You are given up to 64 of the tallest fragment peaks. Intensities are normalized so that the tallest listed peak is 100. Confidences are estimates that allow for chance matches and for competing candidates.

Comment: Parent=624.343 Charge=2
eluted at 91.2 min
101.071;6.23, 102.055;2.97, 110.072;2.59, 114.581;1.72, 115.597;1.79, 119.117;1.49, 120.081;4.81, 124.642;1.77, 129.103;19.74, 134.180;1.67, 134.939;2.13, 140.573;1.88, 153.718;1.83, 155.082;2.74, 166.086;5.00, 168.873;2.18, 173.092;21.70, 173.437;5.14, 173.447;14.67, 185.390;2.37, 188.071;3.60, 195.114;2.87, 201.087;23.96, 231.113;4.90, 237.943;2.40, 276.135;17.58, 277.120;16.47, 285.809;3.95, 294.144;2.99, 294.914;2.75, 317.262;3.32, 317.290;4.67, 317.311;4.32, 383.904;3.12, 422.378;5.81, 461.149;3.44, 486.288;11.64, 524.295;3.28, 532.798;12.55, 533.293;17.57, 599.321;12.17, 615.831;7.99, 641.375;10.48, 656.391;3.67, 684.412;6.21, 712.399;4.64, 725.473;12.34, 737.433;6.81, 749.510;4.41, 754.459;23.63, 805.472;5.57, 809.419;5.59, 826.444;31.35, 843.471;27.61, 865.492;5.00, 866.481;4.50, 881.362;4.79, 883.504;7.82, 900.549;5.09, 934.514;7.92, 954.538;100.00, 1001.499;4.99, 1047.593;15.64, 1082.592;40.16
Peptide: AELERLNKQF
Confidence in the match: very high
Elemental formula: C55H90N16O17 | Monoisotopic mass: 1246.6670 Da | Intensity explained: 60% | From protein: Myosin-9 (MYH9, P35579) | Position in protein: 1493-1502 | Neutral mass: 1246.671 Da | Order not fixed by the main ion series: A1-E2
Assigned peaks:
101.07  Imm-Q
102.06  Imm-E
120.08  Imm-F
166.09  y1
173.09  a2
201.09  b2
276.14  y2-18
277.12  y2-17
294.14  y2
524.30  y8(2+)
532.80  b9-18(2+)
533.29  b9-17(2+)
599.32  b5
615.83  precursor-17(2+)
712.40  b6
805.47  y6
809.42  b7-17
826.44  b7
934.51  y7
954.54  b8
1047.59  y8
1082.59  b9

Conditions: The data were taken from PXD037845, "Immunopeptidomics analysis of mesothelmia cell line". The sample under study is from Homo sapiens. HLA class I immunopeptidome of a patient-derived epithelioid mesothelioma cell line, explored to find candidate tumor antigens (cancer testis antigens, endogenous retrovirus-derived and modified peptides) for vaccines. HLA-I peptides were immunoprecipitated from one cell line and fractionated into 10 pooled RP-HPLC fractions, each analysed by LC-MS/MS. The analysis was done without digesting the sample with a protease. MS instrument: Orbitrap Fusion.